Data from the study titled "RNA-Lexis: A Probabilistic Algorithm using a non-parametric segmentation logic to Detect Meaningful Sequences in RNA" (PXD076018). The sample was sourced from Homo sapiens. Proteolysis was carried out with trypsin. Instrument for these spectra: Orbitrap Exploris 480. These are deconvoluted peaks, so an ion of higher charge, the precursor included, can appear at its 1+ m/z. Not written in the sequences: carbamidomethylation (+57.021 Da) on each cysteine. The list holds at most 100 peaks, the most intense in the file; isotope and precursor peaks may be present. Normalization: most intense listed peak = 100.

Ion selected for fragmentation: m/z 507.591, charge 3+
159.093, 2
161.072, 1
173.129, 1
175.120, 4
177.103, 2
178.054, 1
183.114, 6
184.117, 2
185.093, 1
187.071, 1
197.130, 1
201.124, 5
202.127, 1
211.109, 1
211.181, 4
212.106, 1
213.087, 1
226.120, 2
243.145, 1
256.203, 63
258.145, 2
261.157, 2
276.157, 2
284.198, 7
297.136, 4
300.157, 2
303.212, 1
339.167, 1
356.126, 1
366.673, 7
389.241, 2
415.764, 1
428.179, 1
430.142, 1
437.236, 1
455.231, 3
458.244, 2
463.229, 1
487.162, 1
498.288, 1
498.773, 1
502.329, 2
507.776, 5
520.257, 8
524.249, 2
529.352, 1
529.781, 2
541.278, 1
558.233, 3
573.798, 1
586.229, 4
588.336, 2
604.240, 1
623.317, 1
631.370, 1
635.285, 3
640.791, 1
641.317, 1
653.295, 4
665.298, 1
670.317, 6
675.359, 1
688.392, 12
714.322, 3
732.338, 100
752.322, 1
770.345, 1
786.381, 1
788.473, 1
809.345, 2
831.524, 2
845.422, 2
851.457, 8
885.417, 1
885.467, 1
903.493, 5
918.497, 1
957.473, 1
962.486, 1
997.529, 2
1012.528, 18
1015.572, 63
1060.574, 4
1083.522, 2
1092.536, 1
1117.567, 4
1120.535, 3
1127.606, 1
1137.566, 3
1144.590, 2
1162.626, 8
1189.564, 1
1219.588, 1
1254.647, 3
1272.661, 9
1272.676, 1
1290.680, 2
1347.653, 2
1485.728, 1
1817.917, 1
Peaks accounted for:
276.157  y2
389.241  y3
502.329  y4
631.370  y5
688.392  y6
851.457  y7
243.145  b2
455.231  b4
670.317  b6
623.317  b11^2
258.145  y2-18
962.486  y8-17
226.120  b2-17
524.249  b5-18
653.295  b6-17
Best match: KNPDSQYGELIEK 90%
Chemical formula: C66H105N17O24
Calculated monoisotopic mass: 1519.7518 Da
Explained intensity: 10%
Bond coverage: 8 of 12
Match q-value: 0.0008
From protein: UMP-CMP kinase (CMPK1, P30085)